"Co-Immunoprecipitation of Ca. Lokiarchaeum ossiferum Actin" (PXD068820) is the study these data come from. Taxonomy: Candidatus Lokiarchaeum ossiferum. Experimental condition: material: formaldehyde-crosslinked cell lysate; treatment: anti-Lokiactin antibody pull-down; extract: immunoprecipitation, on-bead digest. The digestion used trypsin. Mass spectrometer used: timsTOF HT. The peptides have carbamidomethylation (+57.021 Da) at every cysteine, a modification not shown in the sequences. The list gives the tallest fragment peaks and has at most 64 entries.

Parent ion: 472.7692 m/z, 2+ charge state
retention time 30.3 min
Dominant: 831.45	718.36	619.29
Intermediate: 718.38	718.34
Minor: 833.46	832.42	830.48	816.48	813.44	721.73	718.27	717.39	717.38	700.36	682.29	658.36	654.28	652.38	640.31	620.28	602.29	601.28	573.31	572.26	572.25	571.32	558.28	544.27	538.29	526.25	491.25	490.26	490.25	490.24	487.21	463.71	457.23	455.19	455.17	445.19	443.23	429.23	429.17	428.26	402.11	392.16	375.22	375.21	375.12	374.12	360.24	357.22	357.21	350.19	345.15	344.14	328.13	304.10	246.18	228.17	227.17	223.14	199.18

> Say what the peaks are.
246.18  y2 +VK
375.22  y3 +E
490.25  y4 +D
619.29  y5 +E
718.36  y6 +V
831.45  y7 +L
227.17  b2 +IL
357.22  y3-H2O
601.28  y5-H2O
813.44  y7-H2O
374.12  internal EDE

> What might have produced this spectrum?
#1 ILVEDEVK (99%)